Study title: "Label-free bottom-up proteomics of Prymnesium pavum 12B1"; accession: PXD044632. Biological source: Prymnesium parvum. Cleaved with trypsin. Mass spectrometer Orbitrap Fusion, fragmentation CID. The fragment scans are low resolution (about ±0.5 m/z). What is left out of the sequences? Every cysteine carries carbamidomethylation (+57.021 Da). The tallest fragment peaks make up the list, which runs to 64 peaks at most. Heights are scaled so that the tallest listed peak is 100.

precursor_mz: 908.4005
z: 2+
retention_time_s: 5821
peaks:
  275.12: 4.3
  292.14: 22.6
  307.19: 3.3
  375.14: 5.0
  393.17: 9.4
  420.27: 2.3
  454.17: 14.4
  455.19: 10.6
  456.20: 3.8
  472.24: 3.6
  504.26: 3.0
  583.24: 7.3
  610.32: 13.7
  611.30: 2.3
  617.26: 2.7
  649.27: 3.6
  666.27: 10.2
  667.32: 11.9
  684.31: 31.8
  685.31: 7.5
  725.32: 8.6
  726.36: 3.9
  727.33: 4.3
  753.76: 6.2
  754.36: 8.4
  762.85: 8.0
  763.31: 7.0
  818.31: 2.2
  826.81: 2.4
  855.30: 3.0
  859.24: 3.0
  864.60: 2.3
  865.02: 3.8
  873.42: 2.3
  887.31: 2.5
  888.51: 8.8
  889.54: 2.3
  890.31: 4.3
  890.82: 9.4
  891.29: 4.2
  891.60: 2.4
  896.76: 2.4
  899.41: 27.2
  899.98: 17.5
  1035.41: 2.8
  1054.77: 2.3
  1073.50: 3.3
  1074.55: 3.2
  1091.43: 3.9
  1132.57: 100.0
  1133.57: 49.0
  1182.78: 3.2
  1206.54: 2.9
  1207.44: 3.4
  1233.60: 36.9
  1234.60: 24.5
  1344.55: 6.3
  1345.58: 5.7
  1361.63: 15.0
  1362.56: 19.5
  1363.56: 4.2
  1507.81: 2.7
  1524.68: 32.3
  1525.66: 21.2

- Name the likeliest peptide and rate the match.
  YQYQTPFYDGVFCK
Posterior probability: 0.99
Next best: none in contention

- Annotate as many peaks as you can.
  275.12: b2-NH3
292.14: b2
307.19: y2
454.17: y3
455.19: b3
456.20: b3 13C
583.24: b4
610.32: y5
611.30: y5 13C
617.26: y10++
666.27: b5-H2O
667.32: b5-NH3
684.31: b5
685.31: b5 13C
725.32: y6
726.36: y6 13C
762.85: y12++
763.31: b6-H2O
888.51: y7
889.54: y7 13C
899.41: parent-H2O++
1035.41: y8
1073.50: b8-H2O
1091.43: b8
1132.57: y9
1133.57: y9 13C
1206.54: b9
1233.60: y10
1234.60: y10 13C
1361.63: y11
1362.56: b11
1363.56: b11 13C
1524.68: y12
1525.66: y12 13C

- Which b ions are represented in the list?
  b2, b3, b4, b5, b8, b9 and b11.

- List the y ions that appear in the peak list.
  y2, y3, y5, y6, y7, y8, y9, y10, y11 and y12.